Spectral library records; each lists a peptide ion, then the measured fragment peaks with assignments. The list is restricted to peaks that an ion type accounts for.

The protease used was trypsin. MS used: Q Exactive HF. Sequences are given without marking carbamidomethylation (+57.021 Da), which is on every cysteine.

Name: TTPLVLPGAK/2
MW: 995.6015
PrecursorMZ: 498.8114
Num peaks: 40
70.066 100 imm P
72.082 22 imm V
74.061 8 a1
84.082 10 imm K-NH3
86.097 49 imm L/I
101.108 1 imm K
127.087 2 internal-PG-CO
129.103 16 y1-H2O
130.087 42 y1-NH3
147.113 16 y1
155.082 3 internal-PG
171.113 2 internal-TP-CO
175.108 46 a2
181.098 2 internal-TP-H2O
183.150 58 internal-PL-CO
185.093 2 b2-H2O
185.165 3 internal-LV-CO
199.108 2 internal-TP
200.139 2 y2-H2O
201.124 2 y2-NH3
203.103 26 b2
211.145 41 internal-PL
213.161 3 internal-LV
218.152 4 y2
226.119 6 internal-PGA
275.173 3 y3
282.146 2 b3-H2O
294.182 2 internal-TPL-H2O
300.156 3 b3
310.213 22 internal-PLV
312.192 1 internal-TPL
339.204 1 internal-LPGA
354.215 4 y4-H2O
372.225 73 y4
397.761 49 y8++
423.296 6 internal-PLVL
485.309 20 y5
584.378 38 y6
697.463 24 y7
794.515 22 y8
P(correct): 0.99

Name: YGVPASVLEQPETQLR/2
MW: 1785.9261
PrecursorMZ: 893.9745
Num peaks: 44
136.076 19 imm Y
175.119 23 y1
193.098 5 a2
221.093 51 b2
238.119 33 internal-PAS-H2O
240.135 3 internal-ASV-H2O
256.130 49 internal-PAS
258.145 3 internal-ASV
268.166 3 internal-VPA
282.182 4 internal-SVL-H2O
288.203 7 y2
300.194 4 internal-SVL
320.160 11 b3
325.189 5 internal-GVPA
355.198 43 internal-VPAS
371.194 4 internal-LEQ
416.261 5 y3
417.214 3 b4
460.256 3 a5
468.284 15 internal-PASVL
470.261 6 internal-VLEQ
488.251 6 b5
517.311 15 y4
547.287 3 a6
557.277 5 b6-H2O
575.283 6 b6
597.326 14 internal-PASVLE
646.355 7 y5
656.338 3 b7-H2O
734.398 9 y13++
743.406 100 y6
853.456 5 y7-H2O
854.445 11 y7-NH3
871.465 42 y7
982.494 4 y8-H2O
983.489 7 y8-NH3
1000.508 55 y8
1096.568 4 y9-NH3
1113.592 56 y9
1212.659 14 y10
1282.677 4 y11-NH3
1299.695 20 y11
1370.735 8 y12
1467.786 19 y13
P(correct): 0.99

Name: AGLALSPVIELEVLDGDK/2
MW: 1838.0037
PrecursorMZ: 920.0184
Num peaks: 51
129.066 5 b2
129.103 15 y1-H2O
130.087 7 y1-NH3
143.118 9 internal-GL-CO
147.113 10 y1
157.098 5 internal-SP-CO
157.134 8 internal-LA-CO
169.134 18 internal-PV-CO
171.113 11 internal-GL
185.093 8 internal-SP
185.129 16 internal-LA
197.129 30 internal-PV
201.124 14 internal-LS
213.160 5 internal-VI
214.157 6 a3
229.119 6 internal-EV
242.150 100 b3
254.151 5 internal-ALS-H2O
266.151 4 internal-SPV-H2O
272.162 7 internal-ALS
284.161 15 internal-SPV
285.192 31 a4
310.213 25 internal-PVI
313.188 71 b4
319.163 13 y3
342.206 5 internal-VIE
355.237 9 internal-GLAL
397.247 10 internal-LSPV
398.279 27 a5
426.274 8 b5
434.190 42 y4
439.257 18 internal-PVIE
471.248 4 internal-ELEV
485.314 11 a6
495.296 12 b6-H2O
513.307 9 b6
547.275 25 y5
552.343 11 internal-PVIEL
646.344 17 y6
663.865 8 y12++
681.385 20 internal-PVIELE
775.385 13 y7
888.472 17 y8
1017.515 15 y9
1130.596 20 y10
1229.669 5 y11
1308.706 8 y12-H2O
1326.719 69 y12
1413.755 42 y13
1526.848 11 y14
1527.845 14 y14 isotope
P(correct): 0.99

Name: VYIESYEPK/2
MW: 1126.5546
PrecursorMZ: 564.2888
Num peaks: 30
84.045 10 imm E-H2O
84.081 19 imm K-NH3
86.097 76 imm L/I
101.108 2 imm K
102.055 7 imm E
129.103 23 y1-H2O
130.087 8 y1-NH3
136.076 100 imm Y
147.113 18 y1
217.082 3 internal-ES
223.108 7 internal-SY-CO
226.155 11 y2-H2O
235.144 63 a2
243.134 7 internal-IE
244.166 70 y2
249.160 9 internal-YI-CO
251.104 4 internal-SY
263.139 26 b2
277.156 2 internal-YI
293.113 4 internal-YE
312.156 3 y5++
355.199 11 y3-H2O
362.134 3 internal-ESY-H2O
373.206 3 y3
380.145 4 internal-ESY
509.185 3 internal-ESYE
623.304 11 y5
734.340 3 y6-H2O
752.347 15 y6
865.433 15 y7
P(correct): 0.99

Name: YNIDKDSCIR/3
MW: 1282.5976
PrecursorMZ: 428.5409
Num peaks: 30
112.088 1 imm R-NH3
133.043 1 imm C(cam)
136.076 100 imm Y
158.093 1 y1-NH3
175.119 10 y1
200.140 17 internal-NI-CO
201.124 2 internal-ID-CO
228.135 3 internal-NI
229.119 1 internal-ID
244.130 3 internal-DK
250.118 2 a2
261.088 3 b2-NH3
271.177 1 y2-NH3
278.114 4 b2
288.204 4 y2
359.157 1 internal-DKD
381.186 3 y6-NH3++
389.697 7 y6++
438.205 2 y7-H2O++
447.212 8 y7++
448.236 4 y3
503.752 3 y8++
535.267 16 y4
552.263 5 y9-NH3++
560.772 3 y9++
650.295 21 y5
778.388 7 y6
875.408 1 y7-H2O
876.394 1 y7-NH3
893.417 13 y7
P(correct): 0.99

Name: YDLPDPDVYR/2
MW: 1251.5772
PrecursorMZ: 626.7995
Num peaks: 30
88.040 2 imm D
112.087 2 imm R-NH3
136.076 51 imm Y
158.093 3 y1-NH3
175.119 19 y1
183.150 3 internal-LP-CO
185.093 11 internal-PD-CO
201.124 5 internal-DL-CO
211.145 4 internal-LP
213.087 21 internal-PD
229.118 2 internal-DL
251.103 24 a2
279.098 53 b2
312.157 2 internal-PDV
321.158 1 y2-NH3
325.169 6 y5++
338.183 3 y2
392.183 2 b3
425.170 1 internal-PDPD
431.210 10 y7++
437.252 16 y3
487.750 1 y8++
524.239 2 internal-PDPDV
552.277 2 y4
632.305 4 y5-NH3
649.332 100 y5
764.363 10 y6
861.411 35 y7
974.492 4 y8
1089.520 2 y9
P(correct): 0.99